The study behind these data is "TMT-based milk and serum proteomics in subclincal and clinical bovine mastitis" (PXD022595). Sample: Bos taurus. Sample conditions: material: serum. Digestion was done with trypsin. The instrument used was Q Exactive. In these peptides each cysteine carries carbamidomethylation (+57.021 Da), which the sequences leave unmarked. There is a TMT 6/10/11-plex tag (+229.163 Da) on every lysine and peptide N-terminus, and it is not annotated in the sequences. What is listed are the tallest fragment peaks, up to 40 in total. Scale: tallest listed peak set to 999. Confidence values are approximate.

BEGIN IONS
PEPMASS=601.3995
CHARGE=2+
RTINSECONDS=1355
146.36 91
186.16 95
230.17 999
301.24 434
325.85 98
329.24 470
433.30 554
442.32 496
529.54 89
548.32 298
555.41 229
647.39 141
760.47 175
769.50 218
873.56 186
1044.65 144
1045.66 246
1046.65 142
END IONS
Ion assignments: y2 +GK = 433.30, y3 +D = 548.32, y4 +V = 647.39, y5 +L = 760.47, y6 +L = 873.56, b1 +V = 329.24, b2 +L = 442.32, b3 +L = 555.41, b5 +VD = 769.50, a1 = 301.24, whole tag = 230.17
Assignment: VLLVDGK
ID confidence: 0.99
Modified residues: only the fixed ones; Monoisotopic mass: 1200.7848 Da; Intensity explained: 82%; Protein match: Alpha-2-macroglobulin (A2M, Q7SIH1); Residues: 369-375; Measured neutral mass: 1200.784 Da; Order not fixed by the main ion series: G6-K7